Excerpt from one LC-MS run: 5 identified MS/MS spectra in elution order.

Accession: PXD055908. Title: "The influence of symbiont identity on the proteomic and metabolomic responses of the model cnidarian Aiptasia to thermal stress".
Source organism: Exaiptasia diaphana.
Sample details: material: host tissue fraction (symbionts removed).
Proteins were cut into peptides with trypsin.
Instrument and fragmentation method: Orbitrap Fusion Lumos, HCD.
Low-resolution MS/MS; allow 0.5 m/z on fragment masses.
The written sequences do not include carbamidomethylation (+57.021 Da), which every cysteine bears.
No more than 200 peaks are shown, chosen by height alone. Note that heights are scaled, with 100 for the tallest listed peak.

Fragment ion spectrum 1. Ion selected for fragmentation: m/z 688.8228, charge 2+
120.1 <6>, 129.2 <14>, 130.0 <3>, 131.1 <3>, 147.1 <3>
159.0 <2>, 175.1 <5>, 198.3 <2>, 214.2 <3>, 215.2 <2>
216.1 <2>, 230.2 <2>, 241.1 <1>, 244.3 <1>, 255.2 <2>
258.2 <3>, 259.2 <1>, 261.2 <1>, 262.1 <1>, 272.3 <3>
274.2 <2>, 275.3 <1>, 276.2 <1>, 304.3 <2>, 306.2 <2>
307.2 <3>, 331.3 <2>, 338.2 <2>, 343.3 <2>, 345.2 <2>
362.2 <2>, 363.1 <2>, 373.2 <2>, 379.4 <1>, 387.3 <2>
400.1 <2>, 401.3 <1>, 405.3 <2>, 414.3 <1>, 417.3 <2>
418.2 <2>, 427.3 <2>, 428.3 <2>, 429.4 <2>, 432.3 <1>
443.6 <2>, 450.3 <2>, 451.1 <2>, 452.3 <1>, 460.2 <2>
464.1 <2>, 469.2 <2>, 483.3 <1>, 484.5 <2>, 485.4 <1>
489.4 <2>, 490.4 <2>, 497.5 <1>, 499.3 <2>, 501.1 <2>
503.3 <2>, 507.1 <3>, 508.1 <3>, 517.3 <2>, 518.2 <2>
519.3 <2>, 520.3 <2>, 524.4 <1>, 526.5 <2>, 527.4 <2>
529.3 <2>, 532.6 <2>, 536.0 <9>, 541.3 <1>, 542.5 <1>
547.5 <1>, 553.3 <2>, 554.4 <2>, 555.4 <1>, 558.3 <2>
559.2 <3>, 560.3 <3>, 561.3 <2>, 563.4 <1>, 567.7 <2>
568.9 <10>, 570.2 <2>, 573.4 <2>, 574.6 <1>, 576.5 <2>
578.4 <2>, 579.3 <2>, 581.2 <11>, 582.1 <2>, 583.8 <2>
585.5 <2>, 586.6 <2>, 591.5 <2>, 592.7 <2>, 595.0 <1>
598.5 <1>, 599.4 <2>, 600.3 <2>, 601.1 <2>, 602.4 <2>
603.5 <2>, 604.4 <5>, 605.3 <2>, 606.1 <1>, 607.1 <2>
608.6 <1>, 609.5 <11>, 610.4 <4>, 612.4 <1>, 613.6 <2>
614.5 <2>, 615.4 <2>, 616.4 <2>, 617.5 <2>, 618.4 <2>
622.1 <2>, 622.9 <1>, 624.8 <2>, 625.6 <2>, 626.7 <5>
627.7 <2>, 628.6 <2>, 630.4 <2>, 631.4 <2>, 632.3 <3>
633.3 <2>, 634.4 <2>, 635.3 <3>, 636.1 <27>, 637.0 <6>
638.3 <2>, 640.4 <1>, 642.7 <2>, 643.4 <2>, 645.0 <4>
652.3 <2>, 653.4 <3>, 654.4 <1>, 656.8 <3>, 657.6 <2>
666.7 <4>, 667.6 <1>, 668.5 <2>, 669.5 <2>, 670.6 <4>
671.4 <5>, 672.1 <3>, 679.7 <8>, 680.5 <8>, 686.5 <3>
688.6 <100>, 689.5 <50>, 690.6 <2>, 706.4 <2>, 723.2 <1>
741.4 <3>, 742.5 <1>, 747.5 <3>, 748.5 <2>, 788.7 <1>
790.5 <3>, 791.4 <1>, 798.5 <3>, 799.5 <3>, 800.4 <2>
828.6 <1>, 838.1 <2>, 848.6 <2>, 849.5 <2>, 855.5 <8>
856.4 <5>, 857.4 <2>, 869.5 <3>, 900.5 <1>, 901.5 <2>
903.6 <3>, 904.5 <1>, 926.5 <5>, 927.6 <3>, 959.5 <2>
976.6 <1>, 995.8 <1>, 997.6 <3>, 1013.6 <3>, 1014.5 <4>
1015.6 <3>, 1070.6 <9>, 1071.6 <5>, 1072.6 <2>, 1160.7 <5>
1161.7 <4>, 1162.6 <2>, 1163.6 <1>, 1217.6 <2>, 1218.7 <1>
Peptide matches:
1. SAFGSAGGHSSSAPR via the M+1 peak, 99%
Measured neutral mass: 1375.631 Da (M+1 peak)
Assigned peaks:
636.1 y(14)-H2O++
609.5 y(13)++
536.0 y(12)++
1070.6 y(12)+
679.7 prec-H2O++
855.5 y(9)+
120.1 immonium F
926.5 y(10)+
604.4 y(6)+
175.1 y(1)+
1071.6 y(12)+ isotope
856.4 y(9)+ isotope
645.0 y(14)++
635.3 b(8)+
927.6 y(10)+ isotope
741.4 y(7)+
798.5 y(8)+
1013.6 y(11)+
272.3 y(2)+
343.3 y(3)+
255.2 y(2)-NH3+
605.3 y(6)+ isotope
517.3 y(5)+
345.2 b(4)-H2O+
306.2 b(3)+
578.4 b(7)+
450.3 b(5)+
1217.6 y(13)+
503.3 b(6)-H2O+
1218.7 y(13)+ isotope
742.5 y(7)+ isotope
432.3 b(5)-H2O+

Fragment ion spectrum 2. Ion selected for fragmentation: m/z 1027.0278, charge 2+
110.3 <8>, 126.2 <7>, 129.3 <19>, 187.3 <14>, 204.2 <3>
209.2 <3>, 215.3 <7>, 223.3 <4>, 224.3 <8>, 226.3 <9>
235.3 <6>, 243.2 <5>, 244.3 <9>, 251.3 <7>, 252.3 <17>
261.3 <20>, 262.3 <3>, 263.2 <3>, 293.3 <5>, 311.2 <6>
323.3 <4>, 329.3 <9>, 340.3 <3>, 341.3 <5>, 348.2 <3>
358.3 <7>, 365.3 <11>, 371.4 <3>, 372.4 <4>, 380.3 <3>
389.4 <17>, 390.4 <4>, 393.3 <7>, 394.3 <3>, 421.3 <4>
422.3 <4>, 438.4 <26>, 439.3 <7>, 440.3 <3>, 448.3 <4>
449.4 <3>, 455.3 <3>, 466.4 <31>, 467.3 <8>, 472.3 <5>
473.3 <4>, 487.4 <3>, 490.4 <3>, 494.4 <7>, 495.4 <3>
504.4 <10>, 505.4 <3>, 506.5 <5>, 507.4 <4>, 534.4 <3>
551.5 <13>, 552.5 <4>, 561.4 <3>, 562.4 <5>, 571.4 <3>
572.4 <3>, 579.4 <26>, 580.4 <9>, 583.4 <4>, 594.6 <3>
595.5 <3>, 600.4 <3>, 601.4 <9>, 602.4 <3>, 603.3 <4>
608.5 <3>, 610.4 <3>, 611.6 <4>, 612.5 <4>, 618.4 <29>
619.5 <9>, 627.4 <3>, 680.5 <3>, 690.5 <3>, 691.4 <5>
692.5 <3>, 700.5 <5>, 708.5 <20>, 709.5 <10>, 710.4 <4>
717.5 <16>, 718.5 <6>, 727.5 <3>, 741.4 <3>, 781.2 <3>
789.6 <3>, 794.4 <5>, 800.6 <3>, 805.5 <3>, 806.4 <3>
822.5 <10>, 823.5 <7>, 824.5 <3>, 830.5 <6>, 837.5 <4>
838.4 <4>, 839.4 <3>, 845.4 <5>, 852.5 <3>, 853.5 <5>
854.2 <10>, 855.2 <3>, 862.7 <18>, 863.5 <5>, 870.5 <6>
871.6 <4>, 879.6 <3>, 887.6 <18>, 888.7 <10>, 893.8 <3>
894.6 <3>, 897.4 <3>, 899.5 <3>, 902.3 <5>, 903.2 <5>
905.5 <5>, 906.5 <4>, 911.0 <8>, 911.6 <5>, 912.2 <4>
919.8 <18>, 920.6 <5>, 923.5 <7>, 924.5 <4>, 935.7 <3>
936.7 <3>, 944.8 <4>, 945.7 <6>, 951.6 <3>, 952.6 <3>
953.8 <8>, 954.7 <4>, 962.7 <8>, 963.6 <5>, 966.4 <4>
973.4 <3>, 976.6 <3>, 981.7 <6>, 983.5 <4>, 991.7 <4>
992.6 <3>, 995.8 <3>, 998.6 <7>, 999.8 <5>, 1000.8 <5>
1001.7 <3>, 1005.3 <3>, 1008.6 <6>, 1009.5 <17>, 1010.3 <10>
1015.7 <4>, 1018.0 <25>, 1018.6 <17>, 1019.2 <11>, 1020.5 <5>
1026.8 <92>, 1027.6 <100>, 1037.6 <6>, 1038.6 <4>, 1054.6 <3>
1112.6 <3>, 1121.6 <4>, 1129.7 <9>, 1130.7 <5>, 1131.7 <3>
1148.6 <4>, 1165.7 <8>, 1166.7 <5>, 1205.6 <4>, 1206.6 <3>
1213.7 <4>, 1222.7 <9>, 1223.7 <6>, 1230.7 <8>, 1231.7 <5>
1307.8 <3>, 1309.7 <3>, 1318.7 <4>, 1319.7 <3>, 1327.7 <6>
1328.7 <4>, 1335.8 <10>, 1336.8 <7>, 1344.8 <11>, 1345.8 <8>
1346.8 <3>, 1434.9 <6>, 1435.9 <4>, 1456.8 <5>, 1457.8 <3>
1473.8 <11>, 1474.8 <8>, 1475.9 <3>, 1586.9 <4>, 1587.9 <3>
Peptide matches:
1. TINHLENTNQGLVNDKNK via the M+1 peak, 99%
Measured neutral mass: 2052.041 Da (M+1 peak)
Assigned peaks:
466.4 b(4)+
618.4 y(5)+
579.4 b(5)+
438.4 a(4)+
1018.0 prec-H2O++
261.3 y(2)+
708.5 b(6)+
129.3 y(1)-H2O+
862.7 y(15)++
887.6 y(8)+
919.8 y(16)++
389.4 y(3)+
717.5 y(6)+
187.3 a(2)+
1473.8 y(13)+
1344.8 y(12)+
709.5 b(6)+ isotope
504.4 y(4)+
1335.8 b(12)+
822.5 b(7)+
888.7 y(8)+ isotope
329.3 b(3)+
1222.7 b(11)+
619.5 y(5)+ isotope
580.4 b(5)+ isotope
1129.7 y(10)+
467.3 b(4)+ isotope
1345.8 y(12)+ isotope
1230.7 y(11)+
1474.8 y(13)+ isotope
110.3 immonium H
1165.7 b(10)+
215.3 b(2)+
923.5 b(8)+
1336.8 b(12)+ isotope
1037.6 b(9)+
718.5 y(6)+ isotope
830.5 y(7)+
1434.9 b(13)+
1223.7 b(11)+ isotope
311.2 b(3)-H2O+
243.2 y(2)-H2O+
1130.7 y(10)+ isotope
905.5 b(8)-H2O+
691.4 b(6)-NH3+
700.5 y(6)-NH3+
1166.7 b(10)+ isotope
562.4 b(5)-NH3+
1231.7 y(11)+ isotope
1205.6 b(11)-NH3+
1318.7 b(12)-NH3+
1586.9 y(14)+
1038.6 b(9)+ isotope
1015.7 y(9)+
1435.9 b(13)+ isotope
390.4 y(3)+ isotope
924.5 b(8)+ isotope
372.4 y(3)-NH3+
1148.6 b(10)-NH3+
448.3 b(4)-H2O+
561.4 b(5)-H2O+
505.4 y(4)+ isotope
371.4 y(3)-H2O+
1587.9 y(14)+ isotope
680.5 a(6)+
1319.7 b(12)-NH3+ isotope
600.4 y(5)-H2O+
487.4 y(4)-NH3+
690.5 b(6)-H2O+
805.5 b(7)-NH3+
1206.6 b(11)-NH3+ isotope

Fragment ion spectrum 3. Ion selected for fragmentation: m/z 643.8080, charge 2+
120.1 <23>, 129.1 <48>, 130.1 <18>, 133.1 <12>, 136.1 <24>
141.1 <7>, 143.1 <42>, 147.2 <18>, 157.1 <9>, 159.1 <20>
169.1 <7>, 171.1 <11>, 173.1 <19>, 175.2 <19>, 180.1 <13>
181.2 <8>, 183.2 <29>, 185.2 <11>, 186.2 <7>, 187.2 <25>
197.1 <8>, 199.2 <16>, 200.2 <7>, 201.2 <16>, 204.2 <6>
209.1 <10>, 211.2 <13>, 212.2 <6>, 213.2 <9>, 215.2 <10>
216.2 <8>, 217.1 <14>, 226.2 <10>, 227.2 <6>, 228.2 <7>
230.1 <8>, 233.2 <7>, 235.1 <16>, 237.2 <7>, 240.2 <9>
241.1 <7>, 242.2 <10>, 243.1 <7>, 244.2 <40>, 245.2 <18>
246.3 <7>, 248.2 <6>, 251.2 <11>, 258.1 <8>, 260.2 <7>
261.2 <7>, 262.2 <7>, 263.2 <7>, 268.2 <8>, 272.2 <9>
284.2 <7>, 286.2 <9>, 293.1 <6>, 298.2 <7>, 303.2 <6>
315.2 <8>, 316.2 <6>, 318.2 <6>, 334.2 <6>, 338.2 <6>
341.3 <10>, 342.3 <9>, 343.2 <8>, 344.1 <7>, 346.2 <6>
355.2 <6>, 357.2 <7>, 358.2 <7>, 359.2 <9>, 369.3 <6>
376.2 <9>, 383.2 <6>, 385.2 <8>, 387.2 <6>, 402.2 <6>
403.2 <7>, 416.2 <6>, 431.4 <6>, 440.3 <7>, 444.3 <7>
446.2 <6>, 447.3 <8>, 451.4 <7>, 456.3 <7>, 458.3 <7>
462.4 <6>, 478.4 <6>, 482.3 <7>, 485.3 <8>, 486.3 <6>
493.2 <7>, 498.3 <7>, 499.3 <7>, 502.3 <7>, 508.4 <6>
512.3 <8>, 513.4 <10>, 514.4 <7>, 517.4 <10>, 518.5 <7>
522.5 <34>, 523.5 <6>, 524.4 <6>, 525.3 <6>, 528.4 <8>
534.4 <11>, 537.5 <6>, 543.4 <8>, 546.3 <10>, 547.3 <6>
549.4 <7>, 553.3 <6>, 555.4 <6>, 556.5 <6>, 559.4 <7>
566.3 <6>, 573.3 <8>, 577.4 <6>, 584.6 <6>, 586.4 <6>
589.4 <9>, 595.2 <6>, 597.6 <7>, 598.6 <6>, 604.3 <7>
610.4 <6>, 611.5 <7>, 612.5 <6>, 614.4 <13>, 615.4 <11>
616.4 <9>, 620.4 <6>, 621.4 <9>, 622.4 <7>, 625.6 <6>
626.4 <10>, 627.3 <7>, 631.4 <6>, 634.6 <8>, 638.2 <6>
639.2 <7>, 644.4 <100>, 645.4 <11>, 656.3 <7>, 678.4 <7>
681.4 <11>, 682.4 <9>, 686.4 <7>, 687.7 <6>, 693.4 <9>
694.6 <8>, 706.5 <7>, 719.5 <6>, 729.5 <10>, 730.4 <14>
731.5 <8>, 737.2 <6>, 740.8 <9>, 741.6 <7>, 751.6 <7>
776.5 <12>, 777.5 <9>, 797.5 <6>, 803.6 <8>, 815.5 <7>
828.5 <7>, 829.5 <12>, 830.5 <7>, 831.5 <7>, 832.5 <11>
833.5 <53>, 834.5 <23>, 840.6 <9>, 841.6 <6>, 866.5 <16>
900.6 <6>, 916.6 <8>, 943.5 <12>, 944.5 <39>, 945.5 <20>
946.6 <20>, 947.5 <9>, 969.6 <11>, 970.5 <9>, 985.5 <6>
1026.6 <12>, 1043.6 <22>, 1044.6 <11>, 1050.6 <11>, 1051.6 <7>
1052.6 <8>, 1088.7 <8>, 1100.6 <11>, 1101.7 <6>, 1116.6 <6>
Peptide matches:
1. DAGVDVDYLYR via the M+1 peak, 85%
2. other, 15%
Measured neutral mass: 1285.601 Da (M+1 peak)
Assigned peaks:
244.2 b(3)+
187.2 b(2)+
136.1 immonium Y
159.1 a(2)+
175.2 y(1)+
614.4 y(4)+
943.5 y(7)+
226.2 b(3)-H2O+
729.5 y(5)+
634.6 prec-H2O++
828.5 y(6)+
169.1 b(2)-H2O+
458.3 b(5)+
451.4 y(3)+
338.2 y(2)+

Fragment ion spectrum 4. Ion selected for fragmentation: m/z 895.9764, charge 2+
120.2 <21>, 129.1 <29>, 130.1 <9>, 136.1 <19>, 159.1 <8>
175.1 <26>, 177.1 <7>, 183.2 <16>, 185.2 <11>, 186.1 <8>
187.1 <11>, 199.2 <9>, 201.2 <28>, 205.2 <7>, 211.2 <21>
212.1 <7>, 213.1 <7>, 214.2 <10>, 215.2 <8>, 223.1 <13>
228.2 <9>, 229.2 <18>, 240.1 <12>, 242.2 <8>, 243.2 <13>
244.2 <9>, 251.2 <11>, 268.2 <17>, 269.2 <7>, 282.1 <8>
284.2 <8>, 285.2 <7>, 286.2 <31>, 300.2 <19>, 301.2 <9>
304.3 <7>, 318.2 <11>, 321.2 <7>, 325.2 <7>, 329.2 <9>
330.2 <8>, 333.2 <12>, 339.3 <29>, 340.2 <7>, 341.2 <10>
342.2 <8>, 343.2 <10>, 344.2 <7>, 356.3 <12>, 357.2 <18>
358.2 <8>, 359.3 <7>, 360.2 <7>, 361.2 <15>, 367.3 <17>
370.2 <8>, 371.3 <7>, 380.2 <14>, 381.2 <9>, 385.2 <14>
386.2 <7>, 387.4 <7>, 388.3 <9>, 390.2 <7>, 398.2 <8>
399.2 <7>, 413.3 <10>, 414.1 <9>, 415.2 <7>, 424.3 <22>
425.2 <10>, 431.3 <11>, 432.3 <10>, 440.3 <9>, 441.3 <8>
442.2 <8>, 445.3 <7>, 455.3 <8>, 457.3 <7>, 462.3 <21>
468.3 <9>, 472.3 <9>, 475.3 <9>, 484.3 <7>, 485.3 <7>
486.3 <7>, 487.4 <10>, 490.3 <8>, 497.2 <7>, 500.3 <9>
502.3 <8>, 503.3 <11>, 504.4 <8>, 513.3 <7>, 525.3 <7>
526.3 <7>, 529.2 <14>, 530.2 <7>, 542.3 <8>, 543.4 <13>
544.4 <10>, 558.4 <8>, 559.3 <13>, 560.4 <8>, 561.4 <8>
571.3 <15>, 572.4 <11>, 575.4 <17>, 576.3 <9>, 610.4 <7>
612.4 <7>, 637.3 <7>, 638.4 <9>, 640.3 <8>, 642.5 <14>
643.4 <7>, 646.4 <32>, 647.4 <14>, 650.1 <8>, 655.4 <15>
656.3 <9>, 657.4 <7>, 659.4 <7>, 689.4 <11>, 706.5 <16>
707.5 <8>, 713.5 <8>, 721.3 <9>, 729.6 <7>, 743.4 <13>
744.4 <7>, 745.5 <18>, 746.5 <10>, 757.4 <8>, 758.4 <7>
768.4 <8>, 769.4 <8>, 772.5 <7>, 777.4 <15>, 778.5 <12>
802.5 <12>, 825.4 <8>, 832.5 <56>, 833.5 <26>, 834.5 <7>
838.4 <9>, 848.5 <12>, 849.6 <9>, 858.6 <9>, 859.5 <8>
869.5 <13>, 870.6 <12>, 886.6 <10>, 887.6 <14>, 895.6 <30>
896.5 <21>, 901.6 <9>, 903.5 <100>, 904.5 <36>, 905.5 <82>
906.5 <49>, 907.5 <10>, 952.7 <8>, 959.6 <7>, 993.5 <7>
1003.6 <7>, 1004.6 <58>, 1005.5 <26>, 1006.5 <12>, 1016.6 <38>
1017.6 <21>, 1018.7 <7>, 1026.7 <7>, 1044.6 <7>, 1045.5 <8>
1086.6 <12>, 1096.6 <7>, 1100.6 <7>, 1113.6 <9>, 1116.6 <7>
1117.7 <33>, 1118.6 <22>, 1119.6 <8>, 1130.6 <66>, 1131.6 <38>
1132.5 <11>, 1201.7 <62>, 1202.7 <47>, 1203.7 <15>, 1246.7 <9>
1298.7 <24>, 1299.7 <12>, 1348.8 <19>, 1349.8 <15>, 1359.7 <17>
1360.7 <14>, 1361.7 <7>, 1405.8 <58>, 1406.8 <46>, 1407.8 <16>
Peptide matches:
1. EVGVGFANLASVALTGER via the M+1 peak, 99%
Measured neutral mass: 1789.938 Da (M+1 peak)
Assigned peaks:
903.5 y(9)+
1130.6 y(11)+
1201.7 y(12)+
1405.8 y(14)+
832.5 y(8)+
1202.7 y(12)+ isotope
1406.8 y(14)+ isotope
1016.6 y(10)+
1131.6 y(11)+ isotope
904.5 y(9)+ isotope
646.4 y(6)+
286.2 b(3)+
201.2 a(2)+
833.5 y(8)+ isotope
175.1 y(1)+
424.3 b(5)-H2O+
211.2 b(2)-H2O+
1017.6 y(10)+ isotope
462.3 y(4)+
120.2 immonium F
1348.8 y(13)+
229.2 b(2)+
745.5 y(7)+
268.2 b(3)-H2O+
367.3 b(4)-H2O+
575.4 y(5)+
361.2 y(3)+
571.3 b(6)-H2O+
1349.8 y(13)+ isotope
642.5 b(7)-H2O+
385.2 b(4)+
887.6 b(9)+
647.4 y(6)+ isotope
869.5 b(9)-H2O+
746.5 y(7)+ isotope
886.6 prec-H2O++
343.2 y(3)-H2O+
1113.6 y(11)-NH3+
576.3 y(5)+ isotope
561.4 a(6)+
1045.5 b(11)+
442.2 b(5)+
757.4 b(8)-NH3+
304.3 y(2)+
445.3 y(4)-NH3+
643.4 b(7)-H2O+ isotope
1116.6 a(12)+

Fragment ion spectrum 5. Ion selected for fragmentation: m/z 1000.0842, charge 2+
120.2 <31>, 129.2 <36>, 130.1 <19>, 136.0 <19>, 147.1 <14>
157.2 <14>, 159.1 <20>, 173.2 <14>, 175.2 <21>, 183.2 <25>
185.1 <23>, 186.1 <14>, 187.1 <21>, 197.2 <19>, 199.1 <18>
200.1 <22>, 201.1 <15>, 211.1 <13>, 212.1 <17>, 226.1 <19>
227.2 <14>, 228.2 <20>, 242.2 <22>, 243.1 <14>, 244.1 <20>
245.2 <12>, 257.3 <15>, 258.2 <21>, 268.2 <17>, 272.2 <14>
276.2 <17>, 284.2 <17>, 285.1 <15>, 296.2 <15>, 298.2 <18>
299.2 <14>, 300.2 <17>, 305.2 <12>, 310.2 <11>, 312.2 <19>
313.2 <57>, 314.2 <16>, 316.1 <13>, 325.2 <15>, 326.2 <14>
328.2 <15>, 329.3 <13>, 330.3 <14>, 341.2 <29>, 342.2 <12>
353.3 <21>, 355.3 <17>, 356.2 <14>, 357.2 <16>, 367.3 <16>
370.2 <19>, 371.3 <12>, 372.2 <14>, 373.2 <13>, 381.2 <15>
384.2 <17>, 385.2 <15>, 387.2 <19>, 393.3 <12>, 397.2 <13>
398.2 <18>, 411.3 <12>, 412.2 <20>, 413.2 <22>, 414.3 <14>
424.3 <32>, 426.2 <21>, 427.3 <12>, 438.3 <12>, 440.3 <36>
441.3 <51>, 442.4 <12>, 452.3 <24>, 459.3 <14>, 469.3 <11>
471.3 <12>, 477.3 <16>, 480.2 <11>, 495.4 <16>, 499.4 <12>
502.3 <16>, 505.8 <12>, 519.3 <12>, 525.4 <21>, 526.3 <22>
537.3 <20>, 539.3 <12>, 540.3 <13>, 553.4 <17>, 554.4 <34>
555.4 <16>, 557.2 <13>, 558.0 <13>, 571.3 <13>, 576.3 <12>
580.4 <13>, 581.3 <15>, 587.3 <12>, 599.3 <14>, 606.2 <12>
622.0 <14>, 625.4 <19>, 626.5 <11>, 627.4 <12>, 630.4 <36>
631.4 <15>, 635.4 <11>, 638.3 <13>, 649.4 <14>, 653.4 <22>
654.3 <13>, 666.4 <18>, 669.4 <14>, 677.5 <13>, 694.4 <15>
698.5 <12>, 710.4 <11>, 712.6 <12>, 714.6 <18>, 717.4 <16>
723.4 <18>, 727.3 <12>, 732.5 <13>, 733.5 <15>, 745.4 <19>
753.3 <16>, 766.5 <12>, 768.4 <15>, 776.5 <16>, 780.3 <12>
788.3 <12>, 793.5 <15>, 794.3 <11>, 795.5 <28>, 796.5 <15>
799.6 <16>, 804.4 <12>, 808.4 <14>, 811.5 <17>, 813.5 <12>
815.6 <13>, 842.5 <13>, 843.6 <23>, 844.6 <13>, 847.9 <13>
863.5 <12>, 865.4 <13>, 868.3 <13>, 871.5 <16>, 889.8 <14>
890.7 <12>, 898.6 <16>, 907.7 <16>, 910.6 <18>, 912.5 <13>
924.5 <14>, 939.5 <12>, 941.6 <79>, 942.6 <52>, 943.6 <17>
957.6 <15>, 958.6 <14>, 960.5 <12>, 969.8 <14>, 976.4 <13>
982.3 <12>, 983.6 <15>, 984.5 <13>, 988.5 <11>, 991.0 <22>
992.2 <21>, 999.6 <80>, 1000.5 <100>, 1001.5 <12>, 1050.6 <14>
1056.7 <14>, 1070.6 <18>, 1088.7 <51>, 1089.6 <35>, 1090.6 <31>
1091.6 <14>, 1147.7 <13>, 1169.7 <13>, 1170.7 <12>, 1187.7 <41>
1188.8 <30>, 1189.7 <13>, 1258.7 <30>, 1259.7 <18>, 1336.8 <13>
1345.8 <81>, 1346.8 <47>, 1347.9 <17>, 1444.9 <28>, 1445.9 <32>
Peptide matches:
1. ALQAGLVSAVFPVDKLLEK via the M+1 peak, 99%
Measured neutral mass: 1998.154 Da (M+1 peak)
Assigned peaks:
1345.8 y(12)+
941.6 y(8)+
313.2 b(3)+
942.6 y(8)+ isotope
1088.7 y(9)+
441.3 b(5)+
1346.8 y(12)+ isotope
1187.7 y(10)+
129.2 y(1)-H2O+
630.4 y(5)+
1089.6 y(9)+ isotope
554.4 b(6)+
424.3 b(5)-NH3+
120.2 immonium F
1188.8 y(10)+ isotope
1258.7 y(11)+
1444.9 y(13)+
185.1 b(2)+
653.4 b(7)+
526.3 a(6)+
258.2 y(2)-H2O+
537.3 b(6)-NH3+
745.4 y(6)+
910.6 b(10)+
1259.7 y(11)+ isotope
276.2 y(2)+
811.5 b(9)+
384.2 b(4)+
502.3 y(4)+
555.4 b(6)+ isotope
296.2 b(3)-NH3+
793.5 b(9)-H2O+
631.4 y(5)+ isotope
372.2 y(3)-NH3+
157.2 a(2)+
147.1 y(1)+
844.6 y(7)+
654.3 b(7)+ isotope
442.4 b(5)+ isotope